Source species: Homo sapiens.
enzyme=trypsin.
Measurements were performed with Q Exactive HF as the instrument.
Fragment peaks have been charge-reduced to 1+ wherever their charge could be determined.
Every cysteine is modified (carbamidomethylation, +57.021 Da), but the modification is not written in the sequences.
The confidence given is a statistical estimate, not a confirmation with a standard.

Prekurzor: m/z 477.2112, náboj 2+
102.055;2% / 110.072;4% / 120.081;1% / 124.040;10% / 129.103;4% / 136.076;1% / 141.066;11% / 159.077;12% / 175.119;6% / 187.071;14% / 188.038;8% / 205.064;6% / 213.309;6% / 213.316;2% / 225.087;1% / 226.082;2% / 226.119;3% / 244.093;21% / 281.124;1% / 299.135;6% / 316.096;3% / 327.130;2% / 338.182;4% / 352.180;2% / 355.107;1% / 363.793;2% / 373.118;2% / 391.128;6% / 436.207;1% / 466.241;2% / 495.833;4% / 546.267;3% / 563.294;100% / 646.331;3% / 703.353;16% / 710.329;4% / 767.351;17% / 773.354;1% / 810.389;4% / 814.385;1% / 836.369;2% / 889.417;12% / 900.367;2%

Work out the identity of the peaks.
E immonium	102.055
Y immonium	136.076
a2+	159.077
y1+	175.119
b2+	187.071
int. GM(+15.99)	205.064
b3-H2O+	226.082
int. PQ	226.119
b3+	244.093
b4-CH4SO+	327.130
y2+	338.182
b4-H2O+	373.118
b4+	391.128
y3+	466.241
y4-NH3+	546.267
y4+	563.294
y5-CH4SO+	646.331
y6-CH4SO+	703.353
y5+	710.329
y6+	767.351

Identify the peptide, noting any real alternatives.
GEGM(+15.99)PQYR
Assignment confidence: 99%